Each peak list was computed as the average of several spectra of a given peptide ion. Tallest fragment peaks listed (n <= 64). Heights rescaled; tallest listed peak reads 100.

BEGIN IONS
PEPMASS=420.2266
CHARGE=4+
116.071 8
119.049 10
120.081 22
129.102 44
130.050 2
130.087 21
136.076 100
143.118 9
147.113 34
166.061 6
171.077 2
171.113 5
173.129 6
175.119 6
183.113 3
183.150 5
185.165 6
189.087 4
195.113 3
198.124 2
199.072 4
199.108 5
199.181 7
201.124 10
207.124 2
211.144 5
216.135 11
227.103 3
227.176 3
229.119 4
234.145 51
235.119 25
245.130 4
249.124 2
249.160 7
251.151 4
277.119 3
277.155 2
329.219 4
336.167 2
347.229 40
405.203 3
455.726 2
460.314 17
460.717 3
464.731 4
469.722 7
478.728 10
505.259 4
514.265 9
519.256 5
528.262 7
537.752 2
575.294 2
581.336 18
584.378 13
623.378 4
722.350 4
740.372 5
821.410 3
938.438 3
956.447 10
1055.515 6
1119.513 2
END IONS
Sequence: PHTKFESEVYILSK
Estimated probability: 99%
Mods: none | Chemical formula: C78H120N18O23 | Intensity explained: 76% | Bond coverage: 9 of 13
Assignments:
| m/z | ion |
|---|---|
| 120.081 | imm F |
| 129.102 | y1-H2O+ |
| 130.087 | y1-NH3+ |
| 136.076 | imm Y |
| 147.113 | y1+ |
| 173.129 | int LS-CO |
| 183.113 | int LS-H2O |
| 199.181 | int IL-CO |
| 201.124 | int LS |
| 207.124 | a2+ |
| 216.135 | y2-H2O+ |
| 227.176 | int IL |
| 229.119 | int EV |
| 234.145 | y2+ |
| 235.119 | b2+ |
| 249.124 | int FE-CO |
| 249.160 | int YI-CO |
| 277.119 | int FE |
| 277.155 | int YI |
| 329.219 | y3-H2O+ |
| 336.167 | b3+ |
| 347.229 | y3+ |
| 405.203 | b7-H2O++ |
| 460.314 | y4+ |
| 469.722 | b8-H2O++ |
| 478.728 | b8++ |
| 505.259 | int EVYI |
| 519.256 | b9-H2O++ |
| 528.262 | b9++ |
| 623.378 | y5+ |
| 740.372 | b6+ |
| 938.438 | b8-H2O+ |
| 956.447 | b8+ |
| 1055.515 | b9+ |

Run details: The sample under study is from Escherichia coli. Fragmentation method: HCD.